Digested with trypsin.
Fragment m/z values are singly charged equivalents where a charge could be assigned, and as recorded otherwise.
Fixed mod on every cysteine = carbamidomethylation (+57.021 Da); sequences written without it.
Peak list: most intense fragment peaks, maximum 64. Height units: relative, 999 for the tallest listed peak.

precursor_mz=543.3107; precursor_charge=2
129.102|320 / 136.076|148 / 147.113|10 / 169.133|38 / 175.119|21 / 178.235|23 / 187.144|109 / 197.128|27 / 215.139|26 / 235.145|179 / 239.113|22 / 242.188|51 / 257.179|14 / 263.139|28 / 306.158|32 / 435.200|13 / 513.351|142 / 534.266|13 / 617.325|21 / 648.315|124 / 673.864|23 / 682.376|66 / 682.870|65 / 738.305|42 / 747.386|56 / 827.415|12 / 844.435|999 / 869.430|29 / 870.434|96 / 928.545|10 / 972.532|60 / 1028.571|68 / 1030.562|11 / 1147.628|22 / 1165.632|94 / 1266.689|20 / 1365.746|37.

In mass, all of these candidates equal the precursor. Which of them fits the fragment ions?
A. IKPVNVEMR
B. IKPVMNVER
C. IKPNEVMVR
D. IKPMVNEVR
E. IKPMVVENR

A, that is, IKPVNVEMR. The number of matched b and y ions is 9 for A, 6 for B, 5 for C, 5 for D and 5 for E.

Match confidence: 99%
Marked peaks:
internal-PV-CO: 169.133
y1: 175.119
internal-PV: 197.128
b2: 242.188
y2: 306.158
y3: 435.200
y4: 534.266
y5: 648.315
y6: 747.386
y7-NH3: 827.415
y7: 844.435
y8: 972.532